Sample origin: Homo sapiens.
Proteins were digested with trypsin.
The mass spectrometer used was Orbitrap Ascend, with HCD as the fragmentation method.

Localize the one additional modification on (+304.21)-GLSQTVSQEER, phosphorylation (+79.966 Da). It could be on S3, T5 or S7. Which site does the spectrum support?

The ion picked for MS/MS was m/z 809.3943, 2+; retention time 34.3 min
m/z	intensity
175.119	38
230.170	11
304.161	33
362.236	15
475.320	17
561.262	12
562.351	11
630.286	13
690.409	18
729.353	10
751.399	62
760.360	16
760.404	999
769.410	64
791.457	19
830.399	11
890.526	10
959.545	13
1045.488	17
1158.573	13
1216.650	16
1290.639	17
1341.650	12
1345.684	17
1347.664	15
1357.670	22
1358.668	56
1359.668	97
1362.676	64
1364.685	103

The modification is located at S7, i.e. (+304.21)-GLSQTVS(+79.97)QEER. b_5 at 791.457 and b_6 at 890.526: consistent with S7, not with T5. What is seen for b_3 at 562.351, b_4 at 690.409 and b_5 at 791.457 fits S7 and does not fit S3.

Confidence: 0.99
Matched peaks: 175.119: y_1, 304.161: y_2, 362.236: b_1, 475.320: b_2, 561.262: y_4, 562.351: b_3, 630.286: y_5-98, 690.409: b_4, 729.353: y_6-98, 760.404: parent-98(2+), 791.457: b_5, 830.399: y_7-98, 890.526: b_6, 959.545: b_7-98, 1045.488: y_9-98, 1158.573: y_10-98, 1216.650: b_9-98, 1345.684: b_10-98